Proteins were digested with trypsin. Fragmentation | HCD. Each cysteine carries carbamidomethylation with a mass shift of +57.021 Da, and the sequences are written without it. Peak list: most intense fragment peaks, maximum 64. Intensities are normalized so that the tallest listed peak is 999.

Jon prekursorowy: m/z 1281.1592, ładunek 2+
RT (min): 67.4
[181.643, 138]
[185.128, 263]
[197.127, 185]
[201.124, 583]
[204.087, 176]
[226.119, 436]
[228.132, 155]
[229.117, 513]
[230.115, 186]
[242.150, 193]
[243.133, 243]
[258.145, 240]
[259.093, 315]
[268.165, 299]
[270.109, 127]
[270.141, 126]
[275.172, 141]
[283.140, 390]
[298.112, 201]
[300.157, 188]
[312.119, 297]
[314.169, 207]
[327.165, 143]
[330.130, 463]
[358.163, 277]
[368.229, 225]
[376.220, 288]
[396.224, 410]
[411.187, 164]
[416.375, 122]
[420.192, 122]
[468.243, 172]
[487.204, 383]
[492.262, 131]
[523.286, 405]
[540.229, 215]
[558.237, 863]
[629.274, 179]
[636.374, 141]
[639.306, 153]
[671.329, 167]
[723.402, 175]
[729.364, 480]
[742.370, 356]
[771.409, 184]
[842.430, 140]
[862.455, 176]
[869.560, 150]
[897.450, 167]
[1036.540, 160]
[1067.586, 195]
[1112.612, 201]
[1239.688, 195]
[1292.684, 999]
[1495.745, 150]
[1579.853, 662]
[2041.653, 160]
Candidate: DLEEAIALNNSVPQGLSSSIFTQK
Estimated confidence: 99%
Other possibilities: none
Modified residues: none
Elemental formula: C111H181N29O40
Calculated mass: 2560.3021 Da
Precursor mass error: +0.7 ppm
Explained intensity: 63%
Cleavages seen: 14 of 23
Observed mass: 2560.304 Da
Fragment matches: 275.172 is y2+ +QK; 376.220 is y3+ +T; 523.286 is y4+ +F; 636.374 is y5+ +I; 723.402 is y6+ +S; 897.450 is y8+ +SS; 1067.586 is y10+ +GL; 1292.684 is y12+ +PQ; 229.117 is b2+ +DL; 358.163 is b3+ +E; 487.204 is b4+ +E; 558.237 is b5+ +A; 671.329 is b6+ +I; 742.370 is b7+ +A; 258.145 is y2-NH3+; 540.229 is b5-H2O+; 201.124 is a2+; 185.128 is int AI; 197.127 is int VP; 226.119 is int PQ; 230.115 is int TQ; 243.133 is int LE; 259.093 is int EE; 283.140 is int PQG; 312.119 is int EEA-H2O; 314.169 is int EAI; 330.130 is int EEA; 396.224 is int PQGL